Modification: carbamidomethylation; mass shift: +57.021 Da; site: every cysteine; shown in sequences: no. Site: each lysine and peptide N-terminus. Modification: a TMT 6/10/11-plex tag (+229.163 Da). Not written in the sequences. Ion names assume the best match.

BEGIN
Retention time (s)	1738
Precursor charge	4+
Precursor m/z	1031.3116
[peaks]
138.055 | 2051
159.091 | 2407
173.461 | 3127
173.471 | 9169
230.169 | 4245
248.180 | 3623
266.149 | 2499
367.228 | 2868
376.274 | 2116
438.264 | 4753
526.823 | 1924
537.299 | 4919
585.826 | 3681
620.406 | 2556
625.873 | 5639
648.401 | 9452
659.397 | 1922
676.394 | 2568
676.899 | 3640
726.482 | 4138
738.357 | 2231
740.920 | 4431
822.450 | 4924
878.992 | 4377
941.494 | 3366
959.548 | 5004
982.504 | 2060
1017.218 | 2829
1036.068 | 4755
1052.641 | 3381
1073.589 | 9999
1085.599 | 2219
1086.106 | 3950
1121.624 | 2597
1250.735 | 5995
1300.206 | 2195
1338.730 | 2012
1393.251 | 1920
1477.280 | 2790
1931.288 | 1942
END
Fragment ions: y4 726.482, y8 1052.641, y8²⁺ 526.823, y10 +PT 1250.735, y10²⁺ 625.873, y11²⁺ +T 676.394, y12²⁺ +E 740.920, y13²⁺ +Y 822.450, y14²⁺ +L 878.992, y17²⁺ +SNI 1036.068, y18²⁺ +V 1085.599, y27³⁺ 1017.218, b1 +H 367.228, b2 +A 438.264, b4 +PL 648.401, b7 +PVD 959.548, b8 +N 1073.589, b8²⁺ 537.299, b9²⁺ +P 585.826, b11 +PA 1338.730, b16²⁺ 941.494, a4 620.406, internal-PPA 266.149, imm. W 159.091, intact tag 230.169, y11²⁺ isotope 676.899, y18²⁺ isotope 1086.106
Peptide call: HAPLPVDNPPAWSAQAAVSNILYETPTPSAAPPKR, secure, 99%
Elemental formula: C182[13C]8H295N47[15N]2O53
Calculated mass: 4121.2104 Da
Precursor mass error: +1.7 ppm
Bond coverage: 17 of 34
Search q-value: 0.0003
Observed mass: 4121.217 Da
Residues the ladder does not order: P3-L4, P5-D7, P10-A11, W12-A16, S19-I21, P26-T27, P28-A31, P32-R35

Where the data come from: The origin of the sample is Thermochaetoides thermophila. Experimental condition: strain: CGMCC 3.17990; material: mycelium; medium: CCM medium; time: 3 days growth; temperature: 30, 50 and 55 °C mixed in one TMT set; fraction: 18. Protease: trypsin. For these measurements the instrument was Q Exactive Plus and fragmentation was done by HCD.